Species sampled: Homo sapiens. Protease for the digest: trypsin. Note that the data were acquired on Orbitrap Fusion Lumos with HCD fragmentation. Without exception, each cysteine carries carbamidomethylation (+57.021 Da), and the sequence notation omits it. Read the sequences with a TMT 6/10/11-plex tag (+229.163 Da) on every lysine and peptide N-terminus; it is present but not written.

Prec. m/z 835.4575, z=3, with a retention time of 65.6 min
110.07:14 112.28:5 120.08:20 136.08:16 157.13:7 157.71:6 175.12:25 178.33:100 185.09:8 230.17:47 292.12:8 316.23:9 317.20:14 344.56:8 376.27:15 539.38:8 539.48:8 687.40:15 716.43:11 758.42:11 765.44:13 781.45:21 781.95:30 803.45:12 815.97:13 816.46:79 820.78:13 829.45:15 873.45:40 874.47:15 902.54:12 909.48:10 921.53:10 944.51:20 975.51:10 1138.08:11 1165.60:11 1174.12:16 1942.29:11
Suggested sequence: SLQEAN[Deamidated]AEKVTQEIVTER - 0.99
Molecular formula: C101[13C]8H184N26[15N]2O38 | Calculated mass: 2503.3535 Da | Precursor mass error: -1.1 ppm | Share of listed intensity explained: 47% | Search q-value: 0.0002 | From protein: Desmoglein-2 (DSG2, Q14126) | Position in protein: 893-910 | Order not fixed by the main ion series: L2-E4, A7-E8, K9-V10, Q12-E13, I14-E17
Ions assigned: y1 = 175.12 | y7 = 874.47 | y8 = 975.51 | y10 2+ = 716.43 | y12 2+ = 816.46 | y14 2+ = 909.48 | b1 = 317.20 | b4 = 687.40 | b5 = 758.42 | b6 = 873.45 | b10 2+ = 765.44 | b11 2+ = 815.97 | b13 2+ = 944.51 | p-H2O 3+ = 829.45 | tag ion = 230.17